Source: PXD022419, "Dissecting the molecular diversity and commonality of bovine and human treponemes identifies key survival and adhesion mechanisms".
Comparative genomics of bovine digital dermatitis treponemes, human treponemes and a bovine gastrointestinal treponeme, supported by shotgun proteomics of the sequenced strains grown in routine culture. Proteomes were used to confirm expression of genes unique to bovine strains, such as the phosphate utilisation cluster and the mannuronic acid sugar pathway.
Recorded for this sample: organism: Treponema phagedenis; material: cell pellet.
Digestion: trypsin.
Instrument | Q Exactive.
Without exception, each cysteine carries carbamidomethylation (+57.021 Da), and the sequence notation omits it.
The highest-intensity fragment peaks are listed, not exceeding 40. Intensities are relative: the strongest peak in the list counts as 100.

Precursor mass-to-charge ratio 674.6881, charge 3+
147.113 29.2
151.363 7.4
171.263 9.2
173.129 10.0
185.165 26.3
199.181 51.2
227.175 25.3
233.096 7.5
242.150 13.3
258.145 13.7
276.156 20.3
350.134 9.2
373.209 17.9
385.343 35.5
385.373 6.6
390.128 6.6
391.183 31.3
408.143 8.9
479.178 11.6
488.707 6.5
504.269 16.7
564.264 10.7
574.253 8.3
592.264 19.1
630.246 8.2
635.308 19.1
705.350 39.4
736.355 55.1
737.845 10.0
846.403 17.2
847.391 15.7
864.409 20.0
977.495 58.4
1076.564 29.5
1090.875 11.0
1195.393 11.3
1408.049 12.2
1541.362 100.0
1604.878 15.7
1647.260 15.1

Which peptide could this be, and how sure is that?
1. IIEYDAIQVLQTMIDEK (prob. 99%)

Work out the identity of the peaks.
147.113 = y1, 199.181 = a2, 227.175 = b2, 233.096 = int TM, 242.150 = int IQ, 258.145 = y2-H2O, 276.156 = y2, 350.134 = int YDA, 390.128 = int EYD-H2O, 391.183 = y3, 408.143 = int EYD, 479.178 = int EYDA, 504.269 = y4, 635.308 = y5, 705.350 = b6, 736.355 = y6, 846.403 = y7-H2O, 847.391 = y7-NH3, 864.409 = y7, 977.495 = y8, 1076.564 = y9

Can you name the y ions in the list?
y1, y2, y3, y4, y5, y6, y7, y8 and y9.